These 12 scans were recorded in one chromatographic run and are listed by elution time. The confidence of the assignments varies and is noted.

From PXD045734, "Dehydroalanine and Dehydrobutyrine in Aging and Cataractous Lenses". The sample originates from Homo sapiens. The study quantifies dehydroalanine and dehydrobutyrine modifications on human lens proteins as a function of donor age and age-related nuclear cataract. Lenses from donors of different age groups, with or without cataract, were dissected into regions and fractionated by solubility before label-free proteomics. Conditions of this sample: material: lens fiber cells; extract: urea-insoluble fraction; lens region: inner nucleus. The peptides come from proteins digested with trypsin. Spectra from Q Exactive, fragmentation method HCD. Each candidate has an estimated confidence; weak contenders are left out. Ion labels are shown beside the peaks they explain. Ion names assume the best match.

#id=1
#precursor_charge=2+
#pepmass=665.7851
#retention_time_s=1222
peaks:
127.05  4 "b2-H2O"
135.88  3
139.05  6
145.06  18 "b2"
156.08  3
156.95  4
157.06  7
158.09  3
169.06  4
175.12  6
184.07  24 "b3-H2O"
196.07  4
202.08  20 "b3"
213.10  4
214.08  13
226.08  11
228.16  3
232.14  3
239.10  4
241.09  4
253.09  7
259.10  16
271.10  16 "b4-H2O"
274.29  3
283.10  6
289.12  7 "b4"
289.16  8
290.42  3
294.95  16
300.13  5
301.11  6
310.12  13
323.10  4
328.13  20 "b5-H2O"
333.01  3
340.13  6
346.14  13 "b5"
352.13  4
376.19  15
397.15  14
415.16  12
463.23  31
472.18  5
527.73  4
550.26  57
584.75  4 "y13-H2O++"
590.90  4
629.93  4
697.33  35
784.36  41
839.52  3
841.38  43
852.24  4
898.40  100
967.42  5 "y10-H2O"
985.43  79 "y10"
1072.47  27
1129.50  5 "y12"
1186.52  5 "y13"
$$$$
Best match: GSGSGQSPSSGQHGT
P(correct): 0.35
Other contenders: GSGSGSQPSSGQHGT (0.10); another sequence or form (0.55)
Two adjacent residues could be the other way round.

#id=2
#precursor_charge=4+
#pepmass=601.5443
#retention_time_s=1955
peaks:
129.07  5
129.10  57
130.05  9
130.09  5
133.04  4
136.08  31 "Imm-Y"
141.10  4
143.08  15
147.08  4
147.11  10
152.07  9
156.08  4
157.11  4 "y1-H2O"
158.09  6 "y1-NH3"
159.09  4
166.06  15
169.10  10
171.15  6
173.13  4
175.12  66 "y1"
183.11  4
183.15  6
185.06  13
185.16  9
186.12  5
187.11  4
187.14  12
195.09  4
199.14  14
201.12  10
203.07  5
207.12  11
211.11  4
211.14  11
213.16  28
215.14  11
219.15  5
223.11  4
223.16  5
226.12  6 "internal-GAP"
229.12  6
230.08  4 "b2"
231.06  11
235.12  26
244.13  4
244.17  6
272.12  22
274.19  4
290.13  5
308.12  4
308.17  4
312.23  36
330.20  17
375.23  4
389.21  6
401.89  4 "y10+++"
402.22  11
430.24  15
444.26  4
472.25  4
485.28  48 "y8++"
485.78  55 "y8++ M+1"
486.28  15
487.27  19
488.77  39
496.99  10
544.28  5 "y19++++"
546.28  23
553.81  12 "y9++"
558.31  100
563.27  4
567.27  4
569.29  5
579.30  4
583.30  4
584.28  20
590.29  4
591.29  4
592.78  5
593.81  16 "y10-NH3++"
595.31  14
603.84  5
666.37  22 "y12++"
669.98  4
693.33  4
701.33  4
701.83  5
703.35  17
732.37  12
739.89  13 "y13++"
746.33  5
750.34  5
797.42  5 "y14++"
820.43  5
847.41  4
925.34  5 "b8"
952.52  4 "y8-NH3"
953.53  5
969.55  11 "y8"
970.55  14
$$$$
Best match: [+57.0215]-GDYKDSSDFGAPHPQVQSVRR
P(correct): 0.20
Other contenders: GD[+57.0215]YKDSSDFGAPHPQVQSVRR (0.15); another sequence or form (0.65)
The fragments leave the site open.

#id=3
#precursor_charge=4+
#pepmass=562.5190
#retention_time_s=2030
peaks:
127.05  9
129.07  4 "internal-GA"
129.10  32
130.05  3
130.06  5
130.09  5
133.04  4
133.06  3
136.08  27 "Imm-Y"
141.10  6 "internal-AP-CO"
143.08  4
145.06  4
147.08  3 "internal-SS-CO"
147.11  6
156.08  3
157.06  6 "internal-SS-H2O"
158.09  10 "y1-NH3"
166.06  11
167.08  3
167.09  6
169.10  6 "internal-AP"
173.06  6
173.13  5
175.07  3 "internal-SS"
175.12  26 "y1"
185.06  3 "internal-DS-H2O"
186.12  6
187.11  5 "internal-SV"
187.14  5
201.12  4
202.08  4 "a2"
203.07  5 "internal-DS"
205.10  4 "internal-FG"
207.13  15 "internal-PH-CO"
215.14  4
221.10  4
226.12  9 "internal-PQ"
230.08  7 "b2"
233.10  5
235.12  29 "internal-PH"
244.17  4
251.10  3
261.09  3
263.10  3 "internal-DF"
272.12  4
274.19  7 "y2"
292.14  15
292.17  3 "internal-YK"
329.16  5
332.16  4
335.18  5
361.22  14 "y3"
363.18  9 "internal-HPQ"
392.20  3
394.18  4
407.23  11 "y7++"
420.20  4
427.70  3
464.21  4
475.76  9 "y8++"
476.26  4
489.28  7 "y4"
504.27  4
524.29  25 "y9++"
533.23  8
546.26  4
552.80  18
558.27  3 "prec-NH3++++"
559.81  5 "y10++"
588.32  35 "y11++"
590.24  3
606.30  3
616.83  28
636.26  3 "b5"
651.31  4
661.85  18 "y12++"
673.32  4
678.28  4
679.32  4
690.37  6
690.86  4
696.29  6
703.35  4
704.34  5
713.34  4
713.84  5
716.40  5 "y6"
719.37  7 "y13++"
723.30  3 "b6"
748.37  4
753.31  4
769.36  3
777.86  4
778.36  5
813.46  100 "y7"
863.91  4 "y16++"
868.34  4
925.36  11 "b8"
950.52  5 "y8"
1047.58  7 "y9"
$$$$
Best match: [+57.0215]-GDYKDSSDFGAPHPQVQSVR
P(correct): 0.45
Other contenders: GDYK[+57.0215]DSSDFGAPHPQVQSVR (0.15); GD[+57.0215]YKDSSDFGAPHPQVQSVR (0.05); another sequence or form (0.35)
The fragments leave the site open.

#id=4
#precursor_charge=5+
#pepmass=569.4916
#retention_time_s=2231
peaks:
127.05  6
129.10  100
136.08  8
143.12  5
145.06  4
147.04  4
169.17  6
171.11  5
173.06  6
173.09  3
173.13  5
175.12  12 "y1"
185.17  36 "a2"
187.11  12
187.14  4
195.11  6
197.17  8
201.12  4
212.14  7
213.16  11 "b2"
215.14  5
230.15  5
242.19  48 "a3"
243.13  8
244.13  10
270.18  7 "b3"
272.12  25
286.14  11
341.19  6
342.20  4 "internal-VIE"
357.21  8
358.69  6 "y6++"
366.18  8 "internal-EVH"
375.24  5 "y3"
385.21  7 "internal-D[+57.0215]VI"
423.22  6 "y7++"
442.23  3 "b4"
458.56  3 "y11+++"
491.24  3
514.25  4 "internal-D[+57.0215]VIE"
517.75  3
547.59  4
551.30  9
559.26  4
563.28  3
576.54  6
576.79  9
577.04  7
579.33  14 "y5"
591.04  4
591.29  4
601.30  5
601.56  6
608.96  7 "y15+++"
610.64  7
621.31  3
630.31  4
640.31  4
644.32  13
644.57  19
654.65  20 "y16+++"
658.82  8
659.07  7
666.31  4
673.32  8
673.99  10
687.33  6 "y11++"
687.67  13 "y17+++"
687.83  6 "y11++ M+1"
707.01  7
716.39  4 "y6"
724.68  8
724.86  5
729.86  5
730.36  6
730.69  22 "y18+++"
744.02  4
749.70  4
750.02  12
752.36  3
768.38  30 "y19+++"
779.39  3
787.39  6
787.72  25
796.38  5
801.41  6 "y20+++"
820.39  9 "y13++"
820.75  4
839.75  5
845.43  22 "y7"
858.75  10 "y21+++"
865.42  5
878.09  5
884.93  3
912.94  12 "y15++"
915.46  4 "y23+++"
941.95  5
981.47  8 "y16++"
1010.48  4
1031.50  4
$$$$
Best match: VLGD[+57.0215]VIEVHGKHEERQDEHGFISR
P(correct): 0.25
Other contenders: VLGDVIE[+57.0215]VHGKHEERQDEHGFISR (0.20); VLGDVIEVH[+57.0215]GKHEERQDEHGFISR (0.15); [+57.0215]-VLGDVIEVHGKHEERQDEHGFISR (0.05); another sequence or form (0.35)
The fragments leave the site open.

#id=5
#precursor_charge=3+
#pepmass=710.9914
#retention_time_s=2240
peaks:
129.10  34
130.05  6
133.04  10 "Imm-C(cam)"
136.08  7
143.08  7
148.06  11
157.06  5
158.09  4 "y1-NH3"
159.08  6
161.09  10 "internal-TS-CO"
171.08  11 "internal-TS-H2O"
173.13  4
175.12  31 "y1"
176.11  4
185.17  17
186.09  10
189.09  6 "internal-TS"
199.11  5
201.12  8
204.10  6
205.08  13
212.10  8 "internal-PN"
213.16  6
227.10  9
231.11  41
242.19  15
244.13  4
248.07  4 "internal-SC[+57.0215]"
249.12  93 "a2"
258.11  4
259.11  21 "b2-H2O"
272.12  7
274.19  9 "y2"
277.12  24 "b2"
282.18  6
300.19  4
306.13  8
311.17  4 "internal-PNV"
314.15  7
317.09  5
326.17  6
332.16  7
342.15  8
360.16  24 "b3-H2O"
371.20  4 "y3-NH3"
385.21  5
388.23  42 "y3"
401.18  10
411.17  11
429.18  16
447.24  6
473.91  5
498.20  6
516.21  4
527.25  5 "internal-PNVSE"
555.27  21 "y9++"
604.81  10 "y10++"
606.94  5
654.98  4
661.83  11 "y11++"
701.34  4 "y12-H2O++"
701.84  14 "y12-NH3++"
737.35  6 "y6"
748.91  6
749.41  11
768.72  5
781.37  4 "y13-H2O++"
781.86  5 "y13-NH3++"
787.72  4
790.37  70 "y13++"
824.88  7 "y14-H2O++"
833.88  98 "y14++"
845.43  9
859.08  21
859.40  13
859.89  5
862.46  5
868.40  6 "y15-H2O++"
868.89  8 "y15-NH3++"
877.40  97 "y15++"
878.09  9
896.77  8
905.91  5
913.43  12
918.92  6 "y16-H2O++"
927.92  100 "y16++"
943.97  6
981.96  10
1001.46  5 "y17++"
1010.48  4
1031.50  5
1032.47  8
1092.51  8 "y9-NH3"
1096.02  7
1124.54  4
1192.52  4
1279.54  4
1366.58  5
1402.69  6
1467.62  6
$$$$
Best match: EFTSSC[+57.0215]PNVSERSFDNVR
P(correct): 0.99
Precursor mass error: +4.1 ppm; Explained intensity: 60%; Termini: one end was not made by the enzyme

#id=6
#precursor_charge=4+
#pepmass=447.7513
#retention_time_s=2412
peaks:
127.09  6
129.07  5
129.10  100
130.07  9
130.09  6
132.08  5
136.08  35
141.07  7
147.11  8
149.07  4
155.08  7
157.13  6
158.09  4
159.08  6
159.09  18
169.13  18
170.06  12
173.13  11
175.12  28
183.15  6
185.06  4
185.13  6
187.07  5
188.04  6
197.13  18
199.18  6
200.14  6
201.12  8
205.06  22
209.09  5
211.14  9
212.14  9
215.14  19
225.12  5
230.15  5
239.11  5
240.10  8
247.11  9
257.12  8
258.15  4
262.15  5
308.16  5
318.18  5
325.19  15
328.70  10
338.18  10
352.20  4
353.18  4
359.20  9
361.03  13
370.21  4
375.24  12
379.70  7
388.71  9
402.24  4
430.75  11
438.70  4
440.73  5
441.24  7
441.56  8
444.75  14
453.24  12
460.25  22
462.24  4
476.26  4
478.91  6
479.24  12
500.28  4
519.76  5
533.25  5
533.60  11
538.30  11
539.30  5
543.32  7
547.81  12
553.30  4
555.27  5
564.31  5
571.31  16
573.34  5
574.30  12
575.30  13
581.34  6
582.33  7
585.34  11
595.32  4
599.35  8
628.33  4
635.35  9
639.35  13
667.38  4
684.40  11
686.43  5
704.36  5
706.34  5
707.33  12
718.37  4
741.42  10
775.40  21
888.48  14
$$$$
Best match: no confident match

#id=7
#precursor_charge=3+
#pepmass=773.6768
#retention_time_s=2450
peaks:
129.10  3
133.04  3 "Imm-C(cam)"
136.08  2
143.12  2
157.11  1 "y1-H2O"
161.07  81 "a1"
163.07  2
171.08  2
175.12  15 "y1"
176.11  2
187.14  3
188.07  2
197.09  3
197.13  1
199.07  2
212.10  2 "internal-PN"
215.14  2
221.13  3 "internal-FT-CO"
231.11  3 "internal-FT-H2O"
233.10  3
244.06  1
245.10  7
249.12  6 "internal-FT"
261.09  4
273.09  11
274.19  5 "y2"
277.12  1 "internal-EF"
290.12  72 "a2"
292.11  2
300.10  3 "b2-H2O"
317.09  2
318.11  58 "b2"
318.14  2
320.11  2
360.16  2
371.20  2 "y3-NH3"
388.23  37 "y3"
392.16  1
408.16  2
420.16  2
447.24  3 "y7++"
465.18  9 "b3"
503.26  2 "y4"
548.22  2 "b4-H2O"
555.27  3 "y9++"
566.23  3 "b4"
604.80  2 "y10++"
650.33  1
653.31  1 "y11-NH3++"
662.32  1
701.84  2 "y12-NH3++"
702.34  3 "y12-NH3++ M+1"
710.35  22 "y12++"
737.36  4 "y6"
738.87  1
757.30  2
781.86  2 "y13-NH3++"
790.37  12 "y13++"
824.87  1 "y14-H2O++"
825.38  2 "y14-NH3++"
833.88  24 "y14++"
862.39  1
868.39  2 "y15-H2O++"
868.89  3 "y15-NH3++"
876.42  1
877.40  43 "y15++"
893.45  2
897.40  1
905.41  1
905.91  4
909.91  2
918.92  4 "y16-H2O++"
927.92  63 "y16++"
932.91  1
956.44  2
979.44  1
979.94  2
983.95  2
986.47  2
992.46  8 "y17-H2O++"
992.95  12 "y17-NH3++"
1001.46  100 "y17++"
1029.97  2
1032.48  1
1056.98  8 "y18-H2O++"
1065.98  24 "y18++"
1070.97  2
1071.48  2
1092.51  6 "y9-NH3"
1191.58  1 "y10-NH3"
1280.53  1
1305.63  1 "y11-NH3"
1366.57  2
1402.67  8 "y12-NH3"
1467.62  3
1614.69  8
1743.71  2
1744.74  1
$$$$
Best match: [+57.0215]-MEFTSSC[+57.0215]PNVSERSFDNVR
P(correct): 0.80
Other contenders: M[+57.0215]EFTSSC[+57.0215]PNVSERSFDNVR (0.05)
The fragments leave the site open.

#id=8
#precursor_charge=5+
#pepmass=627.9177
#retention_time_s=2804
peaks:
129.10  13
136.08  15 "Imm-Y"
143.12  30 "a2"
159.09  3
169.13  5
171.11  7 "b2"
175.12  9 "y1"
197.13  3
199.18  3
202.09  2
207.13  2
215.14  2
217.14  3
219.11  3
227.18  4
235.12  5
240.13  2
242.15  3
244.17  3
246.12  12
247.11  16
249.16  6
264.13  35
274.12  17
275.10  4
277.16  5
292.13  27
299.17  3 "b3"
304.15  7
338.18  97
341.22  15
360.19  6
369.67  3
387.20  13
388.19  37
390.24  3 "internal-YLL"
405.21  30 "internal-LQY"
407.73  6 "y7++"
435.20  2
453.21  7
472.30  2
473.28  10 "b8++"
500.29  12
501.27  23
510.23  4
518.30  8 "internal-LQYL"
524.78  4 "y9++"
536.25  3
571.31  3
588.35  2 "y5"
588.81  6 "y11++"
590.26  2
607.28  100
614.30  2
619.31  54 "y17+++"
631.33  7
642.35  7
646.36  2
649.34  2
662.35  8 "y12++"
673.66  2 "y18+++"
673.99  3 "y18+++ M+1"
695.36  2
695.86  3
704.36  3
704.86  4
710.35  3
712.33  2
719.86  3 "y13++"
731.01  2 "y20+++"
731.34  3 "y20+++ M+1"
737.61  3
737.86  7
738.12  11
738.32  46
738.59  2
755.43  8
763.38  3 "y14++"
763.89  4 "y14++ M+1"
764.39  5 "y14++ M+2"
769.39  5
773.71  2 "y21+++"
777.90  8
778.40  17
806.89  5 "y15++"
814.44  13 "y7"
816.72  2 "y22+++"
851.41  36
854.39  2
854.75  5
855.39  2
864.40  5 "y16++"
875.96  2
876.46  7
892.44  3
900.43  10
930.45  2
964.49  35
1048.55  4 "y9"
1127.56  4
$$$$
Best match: GLQYLLEKGDYKDSSDFGAPHPQ[+0.9840]VQSVR
P(correct): 0.85
Other contenders: GLQYLLEKGDYKDSSDFGAPHPQVQ[+0.9840]SVR (0.10)
The fragments leave the site open.
Precursor mass error: +6.8 ppm; Explained intensity: 25%

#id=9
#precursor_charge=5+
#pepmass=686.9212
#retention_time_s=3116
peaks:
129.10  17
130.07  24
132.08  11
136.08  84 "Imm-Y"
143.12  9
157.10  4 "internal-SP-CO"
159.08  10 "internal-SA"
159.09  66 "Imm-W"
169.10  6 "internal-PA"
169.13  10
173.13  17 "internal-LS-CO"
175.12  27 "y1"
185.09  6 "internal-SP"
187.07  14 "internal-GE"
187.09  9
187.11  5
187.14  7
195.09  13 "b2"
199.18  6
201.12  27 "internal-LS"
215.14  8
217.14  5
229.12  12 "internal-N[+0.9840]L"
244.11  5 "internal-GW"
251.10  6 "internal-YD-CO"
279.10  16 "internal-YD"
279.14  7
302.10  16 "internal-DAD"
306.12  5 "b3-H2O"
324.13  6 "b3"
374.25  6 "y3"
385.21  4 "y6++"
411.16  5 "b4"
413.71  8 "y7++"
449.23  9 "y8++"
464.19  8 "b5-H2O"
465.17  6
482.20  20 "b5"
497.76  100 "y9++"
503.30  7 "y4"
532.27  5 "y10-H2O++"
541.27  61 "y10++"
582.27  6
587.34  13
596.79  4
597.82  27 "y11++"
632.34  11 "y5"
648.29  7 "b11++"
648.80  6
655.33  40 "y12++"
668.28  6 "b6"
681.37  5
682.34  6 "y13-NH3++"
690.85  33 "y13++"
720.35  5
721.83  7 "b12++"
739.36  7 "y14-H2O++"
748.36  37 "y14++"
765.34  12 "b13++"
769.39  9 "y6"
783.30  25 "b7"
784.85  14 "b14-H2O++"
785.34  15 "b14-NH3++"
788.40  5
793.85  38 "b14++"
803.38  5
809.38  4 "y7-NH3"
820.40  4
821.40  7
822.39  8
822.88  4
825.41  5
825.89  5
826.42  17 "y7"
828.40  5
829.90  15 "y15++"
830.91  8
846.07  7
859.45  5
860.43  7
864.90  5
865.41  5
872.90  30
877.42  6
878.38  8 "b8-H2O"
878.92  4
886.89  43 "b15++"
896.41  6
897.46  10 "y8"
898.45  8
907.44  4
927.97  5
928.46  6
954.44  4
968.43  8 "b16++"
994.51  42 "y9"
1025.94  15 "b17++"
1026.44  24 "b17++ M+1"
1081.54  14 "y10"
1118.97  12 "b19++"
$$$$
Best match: HGESAWN[+0.9840]LENRFSGWYDADLSPAGHEEAKR
P(correct): 0.95
Precursor mass error: +8.7 ppm; Explained intensity: 77%

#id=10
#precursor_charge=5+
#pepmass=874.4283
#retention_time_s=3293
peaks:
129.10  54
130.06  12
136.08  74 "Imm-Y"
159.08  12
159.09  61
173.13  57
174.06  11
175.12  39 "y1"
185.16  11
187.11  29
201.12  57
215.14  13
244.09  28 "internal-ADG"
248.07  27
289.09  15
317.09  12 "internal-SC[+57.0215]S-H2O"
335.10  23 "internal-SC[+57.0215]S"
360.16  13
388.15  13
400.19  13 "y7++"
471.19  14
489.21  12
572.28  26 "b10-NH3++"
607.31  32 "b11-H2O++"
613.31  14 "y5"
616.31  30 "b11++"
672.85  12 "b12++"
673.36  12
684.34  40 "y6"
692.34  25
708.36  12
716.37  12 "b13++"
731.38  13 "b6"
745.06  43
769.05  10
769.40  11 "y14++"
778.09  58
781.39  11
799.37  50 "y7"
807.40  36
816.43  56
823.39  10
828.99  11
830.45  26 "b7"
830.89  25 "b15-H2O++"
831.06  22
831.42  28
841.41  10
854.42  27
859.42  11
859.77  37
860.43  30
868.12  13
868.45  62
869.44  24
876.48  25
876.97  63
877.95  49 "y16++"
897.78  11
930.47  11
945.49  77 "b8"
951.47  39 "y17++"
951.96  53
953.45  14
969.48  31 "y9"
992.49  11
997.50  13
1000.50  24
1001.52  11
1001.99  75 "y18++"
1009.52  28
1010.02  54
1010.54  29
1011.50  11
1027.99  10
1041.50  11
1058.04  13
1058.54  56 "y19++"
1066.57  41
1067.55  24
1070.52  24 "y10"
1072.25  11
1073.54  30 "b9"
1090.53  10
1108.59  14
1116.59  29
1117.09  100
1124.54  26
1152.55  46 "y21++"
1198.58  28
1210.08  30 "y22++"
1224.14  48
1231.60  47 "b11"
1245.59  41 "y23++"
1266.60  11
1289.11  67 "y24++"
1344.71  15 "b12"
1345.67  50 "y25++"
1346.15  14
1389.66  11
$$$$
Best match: YRLPSNVDQSALSC[+57.0215]SLSADGMLTFC[+57.0215]GPKIQ[+0.9840]TGLDATHAER
P(correct): 0.60
Other contenders: another sequence or form (0.40)

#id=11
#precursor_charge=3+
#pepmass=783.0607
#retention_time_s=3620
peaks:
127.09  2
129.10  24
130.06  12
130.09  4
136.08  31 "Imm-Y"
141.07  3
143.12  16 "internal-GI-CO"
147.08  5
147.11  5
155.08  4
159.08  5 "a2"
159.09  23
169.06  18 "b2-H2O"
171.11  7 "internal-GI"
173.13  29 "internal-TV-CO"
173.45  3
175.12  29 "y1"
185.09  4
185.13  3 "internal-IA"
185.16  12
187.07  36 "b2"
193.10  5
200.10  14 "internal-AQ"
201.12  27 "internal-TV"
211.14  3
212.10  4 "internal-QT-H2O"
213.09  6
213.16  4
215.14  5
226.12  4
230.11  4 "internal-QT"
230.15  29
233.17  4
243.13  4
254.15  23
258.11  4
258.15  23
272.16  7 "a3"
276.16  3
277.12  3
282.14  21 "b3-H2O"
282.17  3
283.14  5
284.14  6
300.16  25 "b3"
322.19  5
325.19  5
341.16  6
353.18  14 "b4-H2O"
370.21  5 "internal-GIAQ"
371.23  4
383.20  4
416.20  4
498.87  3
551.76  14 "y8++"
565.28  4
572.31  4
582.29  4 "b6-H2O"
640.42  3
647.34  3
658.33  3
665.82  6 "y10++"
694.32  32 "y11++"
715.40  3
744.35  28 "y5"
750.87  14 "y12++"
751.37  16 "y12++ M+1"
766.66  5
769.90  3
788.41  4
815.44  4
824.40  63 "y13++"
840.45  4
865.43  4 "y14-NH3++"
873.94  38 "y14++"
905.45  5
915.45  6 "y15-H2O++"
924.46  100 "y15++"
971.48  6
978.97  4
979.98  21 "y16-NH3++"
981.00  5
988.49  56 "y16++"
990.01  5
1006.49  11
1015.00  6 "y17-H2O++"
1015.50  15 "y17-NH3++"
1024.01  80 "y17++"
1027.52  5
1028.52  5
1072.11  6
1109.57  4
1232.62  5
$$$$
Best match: EGIAQTVFLGLN[+0.9840]RSDYMFQR via the M+1 peak
P(correct): 0.90
Explained intensity: 69%

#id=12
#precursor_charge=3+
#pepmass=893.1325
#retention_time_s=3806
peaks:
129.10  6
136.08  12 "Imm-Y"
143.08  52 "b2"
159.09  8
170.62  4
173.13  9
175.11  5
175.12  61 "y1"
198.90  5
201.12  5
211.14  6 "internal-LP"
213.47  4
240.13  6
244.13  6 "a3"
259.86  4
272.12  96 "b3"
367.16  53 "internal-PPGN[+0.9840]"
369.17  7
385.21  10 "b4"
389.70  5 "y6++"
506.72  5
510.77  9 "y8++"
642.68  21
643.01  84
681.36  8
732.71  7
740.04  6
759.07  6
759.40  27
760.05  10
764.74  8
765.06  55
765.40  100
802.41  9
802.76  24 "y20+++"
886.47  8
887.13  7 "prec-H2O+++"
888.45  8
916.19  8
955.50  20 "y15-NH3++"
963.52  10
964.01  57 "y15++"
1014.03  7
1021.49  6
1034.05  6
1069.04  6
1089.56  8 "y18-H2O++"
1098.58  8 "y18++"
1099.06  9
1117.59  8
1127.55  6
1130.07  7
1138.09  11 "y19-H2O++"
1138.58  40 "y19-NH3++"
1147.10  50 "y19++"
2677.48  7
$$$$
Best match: AAELPPGN[+0.9840]YRLVVFELENFQ[+0.9840]GRR
P(correct): 0.65
Other contenders: AAELPPGN[+0.9840]YRLVVFELEN[+0.9840]FQGRR (0.20)
The fragments leave the site open.